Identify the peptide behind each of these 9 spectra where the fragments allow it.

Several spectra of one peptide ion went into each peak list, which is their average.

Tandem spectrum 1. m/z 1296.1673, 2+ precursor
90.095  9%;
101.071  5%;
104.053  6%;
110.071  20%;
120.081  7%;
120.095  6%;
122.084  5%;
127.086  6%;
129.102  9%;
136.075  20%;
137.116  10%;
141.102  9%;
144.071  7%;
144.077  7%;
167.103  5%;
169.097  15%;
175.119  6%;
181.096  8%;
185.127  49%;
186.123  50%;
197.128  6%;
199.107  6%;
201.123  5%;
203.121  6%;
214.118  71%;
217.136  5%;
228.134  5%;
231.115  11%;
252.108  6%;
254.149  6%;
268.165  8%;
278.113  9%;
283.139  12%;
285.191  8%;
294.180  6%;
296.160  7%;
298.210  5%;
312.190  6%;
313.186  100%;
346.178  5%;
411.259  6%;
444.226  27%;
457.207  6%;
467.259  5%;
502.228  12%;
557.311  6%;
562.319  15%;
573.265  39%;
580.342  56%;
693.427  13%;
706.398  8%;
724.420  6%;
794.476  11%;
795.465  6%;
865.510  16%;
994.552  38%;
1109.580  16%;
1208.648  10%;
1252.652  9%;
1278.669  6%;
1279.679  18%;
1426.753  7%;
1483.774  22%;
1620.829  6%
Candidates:
* NVVMITAQNHGFAVDEATLPANLR[Label:13C(6)15N(4)] (confident, 99%)
PTMs: a heavy SILAC label on R24
Bonds covered: 17 of 23
Organism: Escherichia coli
Assignments: 313.186 -> b3 | 214.118 -> b2 | 580.342 -> y5 | 186.123 -> a2 | 185.127 -> y1 | 994.552 -> y9 | 444.226 -> b4 | 1483.774 -> y14 | 110.071 -> imm(H) | 1279.679 -> y12 | 1109.580 -> y10 | 865.510 -> y8 | 169.097 -> PA internal | 693.427 -> y6 | 283.139 -> PAN internal | 231.115 -> VM internal | 794.476 -> y7 | 1208.648 -> y11 | 141.102 -> PA-CO internal | 285.191 -> a3 | 296.160 -> b3-NH3 | 1426.753 -> y13 | 120.081 -> imm(F) | 1620.829 -> y15 | 312.190 -> TLP internal | 557.311 -> b5 | 252.108 -> NH internal | 203.121 -> VM-CO internal | 104.053 -> imm(M) | 294.180 -> TLP-H2O internal | 228.134 -> NL internal | 346.178 -> MIT internal | 298.210 -> y2 | 101.071 -> imm(Q)

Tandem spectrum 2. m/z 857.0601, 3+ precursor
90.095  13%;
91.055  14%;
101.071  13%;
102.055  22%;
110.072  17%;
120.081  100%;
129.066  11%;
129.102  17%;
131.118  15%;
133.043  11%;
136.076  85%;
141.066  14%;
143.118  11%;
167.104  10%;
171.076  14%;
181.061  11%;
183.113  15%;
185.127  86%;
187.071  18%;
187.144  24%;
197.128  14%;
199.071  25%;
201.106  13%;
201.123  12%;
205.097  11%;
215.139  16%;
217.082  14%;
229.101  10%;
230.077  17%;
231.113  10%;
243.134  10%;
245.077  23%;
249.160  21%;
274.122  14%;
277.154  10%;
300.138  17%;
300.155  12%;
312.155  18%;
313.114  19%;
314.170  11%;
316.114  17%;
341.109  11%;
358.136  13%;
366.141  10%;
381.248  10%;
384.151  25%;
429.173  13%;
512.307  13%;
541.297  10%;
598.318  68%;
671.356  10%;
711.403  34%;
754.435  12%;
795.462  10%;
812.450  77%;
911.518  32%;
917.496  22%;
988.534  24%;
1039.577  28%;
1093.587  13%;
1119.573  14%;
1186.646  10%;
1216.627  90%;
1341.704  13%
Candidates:
* [Carbamidomethyl]-LCEGS[Carbamidomethyl]CT[Carbamidomethyl]LNDEFGAVTIGNIER[Carbamidomethyl] (possible, 50%)
* ELGM[Oxidation]DTVGFLMMSHMTTPENLAK (unlikely, 10%)
Assignments for the leading candidate: 120.081 -> imm(F) | 1216.627 -> y11-NH3 | 102.055 -> imm(E) | 274.122 -> b2 | 143.118 -> a1 | 314.170 -> y5-H2O²⁺

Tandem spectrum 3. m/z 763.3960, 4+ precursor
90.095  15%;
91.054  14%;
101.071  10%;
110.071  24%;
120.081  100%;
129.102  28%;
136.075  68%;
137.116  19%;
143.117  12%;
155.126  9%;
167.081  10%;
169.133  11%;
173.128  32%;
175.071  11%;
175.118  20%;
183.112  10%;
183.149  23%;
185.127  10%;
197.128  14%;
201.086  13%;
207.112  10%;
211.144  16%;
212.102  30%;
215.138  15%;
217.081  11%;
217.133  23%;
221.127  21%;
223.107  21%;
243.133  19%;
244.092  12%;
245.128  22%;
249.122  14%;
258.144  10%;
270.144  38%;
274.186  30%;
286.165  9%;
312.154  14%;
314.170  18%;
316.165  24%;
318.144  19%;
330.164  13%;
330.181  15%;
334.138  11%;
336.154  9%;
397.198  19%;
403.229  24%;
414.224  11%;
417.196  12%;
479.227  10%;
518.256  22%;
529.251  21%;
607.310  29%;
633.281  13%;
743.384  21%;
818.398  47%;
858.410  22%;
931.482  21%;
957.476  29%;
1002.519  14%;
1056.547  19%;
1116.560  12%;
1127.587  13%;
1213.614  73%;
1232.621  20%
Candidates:
* LPFAYAKDGISYTFSIVPNALGK[Dehydrated]DDEVR[Dehydrated] (possible, 60%)
Assignments: 120.081 -> y2-NH3²⁺ | 136.075 -> imm(Y) | 183.149 -> a2 | 211.144 -> b2

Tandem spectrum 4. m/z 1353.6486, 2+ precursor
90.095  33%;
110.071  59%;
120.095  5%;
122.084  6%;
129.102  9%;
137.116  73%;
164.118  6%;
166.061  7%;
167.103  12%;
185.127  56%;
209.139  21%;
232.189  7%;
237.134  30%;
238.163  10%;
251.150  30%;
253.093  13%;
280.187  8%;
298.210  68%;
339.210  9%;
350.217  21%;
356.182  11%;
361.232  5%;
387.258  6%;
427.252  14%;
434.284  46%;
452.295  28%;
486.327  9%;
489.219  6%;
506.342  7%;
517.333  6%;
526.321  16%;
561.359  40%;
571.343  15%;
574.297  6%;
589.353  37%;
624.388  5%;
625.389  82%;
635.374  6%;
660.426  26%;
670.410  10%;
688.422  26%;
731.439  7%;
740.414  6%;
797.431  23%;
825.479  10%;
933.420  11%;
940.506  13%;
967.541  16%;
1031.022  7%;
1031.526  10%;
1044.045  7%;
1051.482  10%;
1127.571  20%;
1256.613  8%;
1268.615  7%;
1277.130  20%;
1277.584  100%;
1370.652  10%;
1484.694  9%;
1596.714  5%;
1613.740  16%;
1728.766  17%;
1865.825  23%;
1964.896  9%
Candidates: no peptide assigned

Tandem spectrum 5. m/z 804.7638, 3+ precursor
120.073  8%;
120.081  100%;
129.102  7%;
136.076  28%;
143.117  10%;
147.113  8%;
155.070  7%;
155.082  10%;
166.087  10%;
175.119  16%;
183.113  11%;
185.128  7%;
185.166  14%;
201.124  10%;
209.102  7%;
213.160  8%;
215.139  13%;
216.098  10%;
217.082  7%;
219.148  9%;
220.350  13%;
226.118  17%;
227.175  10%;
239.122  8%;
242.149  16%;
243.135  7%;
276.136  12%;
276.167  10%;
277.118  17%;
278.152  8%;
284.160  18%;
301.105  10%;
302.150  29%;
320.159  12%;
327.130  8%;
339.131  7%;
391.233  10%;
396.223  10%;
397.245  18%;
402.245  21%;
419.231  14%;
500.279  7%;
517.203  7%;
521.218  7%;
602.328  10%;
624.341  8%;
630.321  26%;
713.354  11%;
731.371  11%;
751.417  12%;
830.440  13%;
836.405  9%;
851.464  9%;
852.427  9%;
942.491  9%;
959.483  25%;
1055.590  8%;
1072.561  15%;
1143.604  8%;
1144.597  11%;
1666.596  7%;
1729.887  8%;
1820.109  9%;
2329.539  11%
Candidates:
* ATFVVDPQGIIQAIEVT[Formyl]AEGIGR (probable, 90%)
PTMs: formylation on T17
Bonds covered: 10 of 22
Organism: Escherichia coli
Assignments: 120.081 -> imm(F) | 302.150 -> b3-H2O | 959.483 -> y9 | 402.245 -> y4 | 175.119 -> y1 | 1072.561 -> y10 | 419.231 -> b4 | 830.440 -> y8 | 320.159 -> b3 | 731.371 -> y7 | 713.354 -> y7-H2O | 1144.597 -> y11 M+1 | 602.328 -> y6 | 391.233 -> a4 | 396.223 -> PQGI internal | 155.082 -> b2-H2O | 1143.604 -> y11

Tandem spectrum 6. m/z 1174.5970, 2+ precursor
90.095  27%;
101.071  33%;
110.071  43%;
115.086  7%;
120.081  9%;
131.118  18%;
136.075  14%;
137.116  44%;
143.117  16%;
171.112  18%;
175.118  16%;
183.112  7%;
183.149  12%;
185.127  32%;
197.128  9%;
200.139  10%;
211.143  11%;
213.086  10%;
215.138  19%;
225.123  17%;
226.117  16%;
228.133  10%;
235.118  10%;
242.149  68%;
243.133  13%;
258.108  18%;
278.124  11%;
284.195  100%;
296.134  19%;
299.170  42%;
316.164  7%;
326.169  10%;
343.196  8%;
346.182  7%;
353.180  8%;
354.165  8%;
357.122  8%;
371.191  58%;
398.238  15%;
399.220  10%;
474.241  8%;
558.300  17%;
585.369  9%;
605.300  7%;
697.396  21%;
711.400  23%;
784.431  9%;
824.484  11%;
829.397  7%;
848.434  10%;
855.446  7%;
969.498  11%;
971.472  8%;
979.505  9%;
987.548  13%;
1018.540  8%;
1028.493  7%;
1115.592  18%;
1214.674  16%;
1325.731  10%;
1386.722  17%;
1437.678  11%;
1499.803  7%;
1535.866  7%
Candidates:
* LQELK[Deamidated]DELGDN[Deamidated]LYIAQ[Deamidated]LDVR (unlikely, 35%)
* LQELK[Deamidated]DELGDNLYIAQ[Deamidated]LDVR[Deamidated] (unlikely, 25%)
Too few site-determining ions to place the modification firmly.
Assignments for the leading candidate: 242.149 -> b2 | 371.191 -> b3 | 101.071 -> imm(Q) | 225.123 -> b2-NH3 | 175.118 -> y1 | 136.075 -> imm(Y) | 971.472 -> b17-H2O²⁺ | 353.180 -> b3-H2O | 343.196 -> a3 | 354.165 -> b3-NH3

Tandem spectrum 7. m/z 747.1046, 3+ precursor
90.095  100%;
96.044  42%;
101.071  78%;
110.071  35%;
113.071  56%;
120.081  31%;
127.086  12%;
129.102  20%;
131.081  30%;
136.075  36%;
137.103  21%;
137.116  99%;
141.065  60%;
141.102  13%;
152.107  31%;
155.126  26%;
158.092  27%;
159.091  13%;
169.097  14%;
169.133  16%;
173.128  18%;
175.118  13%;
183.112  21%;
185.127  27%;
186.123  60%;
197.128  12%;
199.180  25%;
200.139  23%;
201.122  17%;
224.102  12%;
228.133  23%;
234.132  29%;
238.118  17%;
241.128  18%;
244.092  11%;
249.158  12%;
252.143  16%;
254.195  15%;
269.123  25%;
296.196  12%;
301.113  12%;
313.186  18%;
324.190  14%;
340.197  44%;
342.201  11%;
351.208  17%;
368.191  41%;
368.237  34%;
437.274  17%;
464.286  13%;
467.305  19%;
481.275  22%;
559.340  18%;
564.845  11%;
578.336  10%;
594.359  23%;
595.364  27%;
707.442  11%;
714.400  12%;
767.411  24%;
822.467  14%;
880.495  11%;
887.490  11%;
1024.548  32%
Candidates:
* QVILLDK[Label:13C(6)15N(2)]VANLGSLGDQVNVK[Label:13C(6)15N(2)] (probable, 90%)
PTMs: a heavy SILAC label on K7 and a heavy SILAC label on K21
Bonds covered: 9 of 20
Organism: Escherichia coli
Assignments: 137.116 -> y1-H2O | 101.071 -> a1 | 368.237 -> y3 | 1024.548 -> y10 | 595.364 -> y5 | 155.126 -> y1 | 767.411 -> y7 | 200.139 -> a2 | 228.133 -> b2 | 467.305 -> y4 | 313.186 -> VNV internal | 437.274 -> b4-NH3 | 351.208 -> y3-NH3 | 254.195 -> y2 | 324.190 -> b3-NH3 | 301.113 -> GDQ internal | 880.495 -> y8 | 342.201 -> LLD internal | 578.336 -> y5-NH3

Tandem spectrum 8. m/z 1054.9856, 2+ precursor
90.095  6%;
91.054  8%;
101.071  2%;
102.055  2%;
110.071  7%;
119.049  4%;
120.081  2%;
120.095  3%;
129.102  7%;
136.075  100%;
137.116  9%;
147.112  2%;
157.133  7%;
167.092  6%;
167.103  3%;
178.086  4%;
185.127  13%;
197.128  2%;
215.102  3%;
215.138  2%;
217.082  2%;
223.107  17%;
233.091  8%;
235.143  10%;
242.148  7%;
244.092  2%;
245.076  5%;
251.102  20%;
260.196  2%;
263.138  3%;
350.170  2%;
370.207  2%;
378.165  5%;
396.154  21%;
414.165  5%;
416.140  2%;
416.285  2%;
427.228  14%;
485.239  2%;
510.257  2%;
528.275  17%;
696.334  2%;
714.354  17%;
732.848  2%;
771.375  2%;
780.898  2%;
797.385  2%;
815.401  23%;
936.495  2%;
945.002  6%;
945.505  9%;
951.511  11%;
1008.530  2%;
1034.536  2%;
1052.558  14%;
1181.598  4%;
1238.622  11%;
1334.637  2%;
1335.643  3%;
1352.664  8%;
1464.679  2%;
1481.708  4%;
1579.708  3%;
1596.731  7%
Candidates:
* YSYVDENGETK[Label:13C(6)15N(2)]TWTGQGR[Label:13C(6)15N(4)] (confident, 99%)
PTMs: a heavy SILAC label on K11 and a heavy SILAC label on R18
Bonds covered: 16 of 17
Organism: Escherichia coli
Assignments: 136.075 -> imm(Y) | 815.401 -> y7 | 396.154 -> b3-H2O | 251.102 -> b2 | 714.354 -> y6 | 528.275 -> y5 | 223.107 -> a2 | 1052.558 -> y9 | 427.228 -> y4 | 185.127 -> y1 | 1238.622 -> y11 | 951.511 -> y8 | 235.143 -> YV-CO internal | 1352.664 -> y12 | 233.091 -> b2-H2O | 1596.731 -> y14 | 242.148 -> y2 | 414.165 -> b3 | 245.076 -> DE internal | 378.165 -> YVD internal | 1481.708 -> y13 | 1181.598 -> y10 | 263.138 -> YV internal | 1335.643 -> y12-NH3 | 1579.708 -> y14-NH3 | 215.102 -> VD internal | 797.385 -> y7-H2O | 101.071 -> imm(Q) | 102.055 -> imm(E) | 370.207 -> y3 | 244.092 -> EN internal | 416.140 -> DENG internal | 217.082 -> DE-CO internal | 350.170 -> SYV internal | 1464.679 -> y13-NH3 | 732.848 -> y13-NH3²⁺

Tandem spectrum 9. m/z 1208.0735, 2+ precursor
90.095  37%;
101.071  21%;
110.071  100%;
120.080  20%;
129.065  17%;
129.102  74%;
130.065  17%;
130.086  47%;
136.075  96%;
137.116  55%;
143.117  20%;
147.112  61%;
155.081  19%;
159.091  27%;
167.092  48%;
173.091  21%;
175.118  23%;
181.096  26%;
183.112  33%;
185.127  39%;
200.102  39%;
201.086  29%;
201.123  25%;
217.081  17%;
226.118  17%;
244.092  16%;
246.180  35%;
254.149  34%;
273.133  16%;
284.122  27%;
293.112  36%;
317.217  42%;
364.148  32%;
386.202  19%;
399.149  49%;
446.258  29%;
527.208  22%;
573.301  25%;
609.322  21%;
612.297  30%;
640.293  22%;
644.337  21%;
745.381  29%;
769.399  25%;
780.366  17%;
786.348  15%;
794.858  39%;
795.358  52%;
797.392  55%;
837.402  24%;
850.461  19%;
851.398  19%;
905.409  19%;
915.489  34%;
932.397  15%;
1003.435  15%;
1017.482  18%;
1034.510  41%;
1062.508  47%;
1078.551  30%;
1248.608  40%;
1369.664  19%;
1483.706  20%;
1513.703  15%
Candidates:
* LSANWM[Carbamidomethyl]AAAGHPGEDAGLYEAVK (probable, 90%)
PTMs: carbamidomethylation on M6
Bonds covered: 9 of 22
Organism: Escherichia coli
Assignments: 110.071 -> imm(H) | 136.075 -> imm(Y) | 129.102 -> y1-H2O | 147.112 -> y1 | 399.149 -> PGED internal | 130.086 -> y1-NH3 | 317.217 -> y3 | 1248.608 -> y12 | 200.102 -> AAG internal | 246.180 -> y2 | 254.149 -> b3-H2O | 183.112 -> b2-H2O | 364.148 -> YEA internal | 446.258 -> y4 | 284.122 -> PGE internal | 159.091 -> imm(W) | 201.123 -> b2 | 527.208 -> PGEDAG internal | 609.322 -> y5 | 850.461 -> y8 | 386.202 -> b4 | 244.092 -> DAG internal

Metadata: Source species: Escherichia coli. Fragmentation used: HCD.